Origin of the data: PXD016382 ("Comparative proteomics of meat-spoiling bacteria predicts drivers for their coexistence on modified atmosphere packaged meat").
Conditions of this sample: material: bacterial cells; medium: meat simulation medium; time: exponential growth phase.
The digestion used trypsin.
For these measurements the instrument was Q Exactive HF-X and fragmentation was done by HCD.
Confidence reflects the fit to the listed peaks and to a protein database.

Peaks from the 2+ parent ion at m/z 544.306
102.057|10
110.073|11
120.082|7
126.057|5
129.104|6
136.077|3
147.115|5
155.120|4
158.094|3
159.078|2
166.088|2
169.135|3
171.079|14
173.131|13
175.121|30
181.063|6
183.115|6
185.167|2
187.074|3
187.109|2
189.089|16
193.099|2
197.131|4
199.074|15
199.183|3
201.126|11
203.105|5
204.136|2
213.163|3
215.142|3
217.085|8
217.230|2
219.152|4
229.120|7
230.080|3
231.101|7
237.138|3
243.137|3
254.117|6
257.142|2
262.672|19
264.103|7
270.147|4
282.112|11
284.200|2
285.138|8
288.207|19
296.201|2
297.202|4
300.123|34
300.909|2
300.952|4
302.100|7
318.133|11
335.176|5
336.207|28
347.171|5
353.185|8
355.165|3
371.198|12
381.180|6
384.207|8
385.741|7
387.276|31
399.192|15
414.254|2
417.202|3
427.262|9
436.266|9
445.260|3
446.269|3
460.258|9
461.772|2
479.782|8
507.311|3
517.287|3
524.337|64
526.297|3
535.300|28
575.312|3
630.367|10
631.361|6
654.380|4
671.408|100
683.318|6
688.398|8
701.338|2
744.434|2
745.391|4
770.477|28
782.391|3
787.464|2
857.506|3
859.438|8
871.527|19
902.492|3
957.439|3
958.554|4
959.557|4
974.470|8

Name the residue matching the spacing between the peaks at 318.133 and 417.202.
Taking the difference yields 99.069, in agreement with valine (V), residue mass 99.068.

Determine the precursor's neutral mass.
It is 1086.597 Da, since (m/z − 1.00728) × 2 gives that value.

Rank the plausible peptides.
ESTVFHVIR
Reliability: very high, 99%
Runners-up: n/a

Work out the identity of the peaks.
102.057 a(1)+; 110.073 immonium H; 120.082 immonium F; 158.094 y(1)-NH3+; 173.131 int(TV-CO); 175.121 y(1)+; 183.115 int(TV-H2O); 185.167 int(VI-CO); 189.089 a(2)+; 199.074 b(2)-H2O+; 201.126 int(TV); 213.163 int(VI); 217.085 b(2)+; 237.138 int(HV); 257.142 int(FH-CO); 262.672 y(4)++; 285.138 int(FH); 288.207 y(2)+; 300.123 b(3)-H2O+; 318.133 b(3)+; 336.207 y(5)++; 384.207 int(VFH); 385.741 y(6)++; 387.276 y(3)+; 399.192 b(4)-H2O+; 417.202 b(4)+; 427.262 y(7)-H2O++; 436.266 y(7)++; 479.782 y(8)++; 507.311 y(4)-NH3+; 524.337 y(4)+; 535.300 precursor-H2O++; 654.380 y(5)-NH3+; 671.408 y(5)+; 683.318 b(6)-H2O+; 701.338 b(6)+; 770.477 y(6)+; 782.391 b(7)-H2O+; 871.527 y(7)+; 958.554 y(8)+; 959.557 y(8)+ 13C

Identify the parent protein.
Polyphosphate kinase (ppk, A0AB35G0G9, Leuconostoc gelidum), residues 220 to 228 (shared; other genes: 1).

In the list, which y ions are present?
y1, y2, y3, y4, y5, y6, y7 and y8.

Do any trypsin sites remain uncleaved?
No missed cleavages.